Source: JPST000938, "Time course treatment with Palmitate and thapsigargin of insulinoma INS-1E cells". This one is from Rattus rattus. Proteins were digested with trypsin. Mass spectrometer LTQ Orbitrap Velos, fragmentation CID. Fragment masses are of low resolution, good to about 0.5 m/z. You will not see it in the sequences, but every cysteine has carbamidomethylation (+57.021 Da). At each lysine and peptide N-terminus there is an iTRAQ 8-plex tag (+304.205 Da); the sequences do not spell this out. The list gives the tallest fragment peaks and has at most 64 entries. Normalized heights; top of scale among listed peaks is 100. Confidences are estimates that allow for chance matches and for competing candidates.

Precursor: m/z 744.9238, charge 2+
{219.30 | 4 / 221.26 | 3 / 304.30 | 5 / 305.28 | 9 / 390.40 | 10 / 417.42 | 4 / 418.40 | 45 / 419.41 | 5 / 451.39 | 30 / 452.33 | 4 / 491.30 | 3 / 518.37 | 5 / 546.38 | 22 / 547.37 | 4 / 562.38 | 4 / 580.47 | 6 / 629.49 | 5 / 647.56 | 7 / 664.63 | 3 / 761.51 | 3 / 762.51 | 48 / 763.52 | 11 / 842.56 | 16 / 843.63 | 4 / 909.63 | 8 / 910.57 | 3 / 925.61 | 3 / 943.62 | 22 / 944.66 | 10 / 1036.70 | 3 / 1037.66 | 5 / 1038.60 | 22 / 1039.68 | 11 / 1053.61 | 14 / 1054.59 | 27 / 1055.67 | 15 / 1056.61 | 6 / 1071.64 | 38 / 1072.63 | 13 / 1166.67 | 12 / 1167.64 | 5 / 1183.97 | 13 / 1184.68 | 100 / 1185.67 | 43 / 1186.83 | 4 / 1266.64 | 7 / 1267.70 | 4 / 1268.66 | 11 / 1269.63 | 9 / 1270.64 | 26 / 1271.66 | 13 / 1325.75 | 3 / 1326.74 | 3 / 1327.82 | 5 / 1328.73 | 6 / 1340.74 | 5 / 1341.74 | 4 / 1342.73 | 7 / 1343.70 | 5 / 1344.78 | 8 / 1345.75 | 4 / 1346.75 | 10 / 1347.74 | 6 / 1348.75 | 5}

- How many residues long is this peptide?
  A total of 7 residues.

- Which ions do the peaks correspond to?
  - y1, 451.39
- y2, 580.47
- y4, 842.56
- y5, 943.62
- y6, 1071.64
- b1, 418.40
- b2, 546.38
- b3, 647.56
- b4, 762.51
- b5, 909.63
- b6, 1038.60
- y2-H2O, 562.38
- y5-H2O, 925.61
- y6-H2O, 1053.61
- y6-NH3, 1054.59
- b3-H2O, 629.49
- a1, 390.40
- a2, 518.37
- b1 iso1, 419.41
- y1 iso1, 452.33
- b2 iso1, 547.37
- b4 iso1, 763.52
- y4 iso1, 843.63
- b5 iso1, 910.57
- y5 iso1, 944.66
- b6 iso1, 1039.68
- y6-NH3 iso1, 1055.67
- y6 iso1, 1072.63

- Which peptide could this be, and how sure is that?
  IQTDFEK
Chance of being right: 99%
Not ruled out: none close

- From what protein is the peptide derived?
  Splicing factor 3a, subunit 3 (Sf3a3, Q4KLI7, Rattus norvegicus), residues 213 to 219; number of other genes with the same peptide: 1.